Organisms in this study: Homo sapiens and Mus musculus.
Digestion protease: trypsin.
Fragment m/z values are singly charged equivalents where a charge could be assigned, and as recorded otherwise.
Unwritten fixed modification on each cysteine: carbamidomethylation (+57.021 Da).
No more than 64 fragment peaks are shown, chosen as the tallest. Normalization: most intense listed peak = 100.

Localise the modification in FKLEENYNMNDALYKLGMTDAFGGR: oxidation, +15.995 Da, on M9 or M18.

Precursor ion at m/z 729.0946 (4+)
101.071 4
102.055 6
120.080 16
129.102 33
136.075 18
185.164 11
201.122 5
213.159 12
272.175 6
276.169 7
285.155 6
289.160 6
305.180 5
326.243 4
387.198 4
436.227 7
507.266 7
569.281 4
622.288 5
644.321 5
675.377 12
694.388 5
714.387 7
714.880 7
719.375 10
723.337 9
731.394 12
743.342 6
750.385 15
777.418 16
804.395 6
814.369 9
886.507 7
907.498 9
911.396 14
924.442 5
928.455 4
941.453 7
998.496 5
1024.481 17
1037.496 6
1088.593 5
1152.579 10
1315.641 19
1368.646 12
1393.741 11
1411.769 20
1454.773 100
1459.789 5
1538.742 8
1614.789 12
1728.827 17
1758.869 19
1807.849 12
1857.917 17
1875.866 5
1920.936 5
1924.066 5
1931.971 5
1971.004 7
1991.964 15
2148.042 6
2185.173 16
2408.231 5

The modification sits at M9, so the peptide is FKLEENYNM[+15.9949]NDALYKLGMTDAFGGR. M9, not M18, is consistent with y10 at 1024.481, y12 at 1315.641 and y16 at 1728.827.

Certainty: 99%
Annotation:
102.055,Imm-E
120.080,Imm-F
136.075,Imm-Y
276.169,b2
289.160,y3
436.227,y4
507.266,y5
622.288,y6
723.337,y7
750.385,y14^2+
911.396,y9
924.442,b7
1024.481,y10
1152.579,y11
1315.641,y12
1614.789,y15
1728.827,y16
1875.866,y17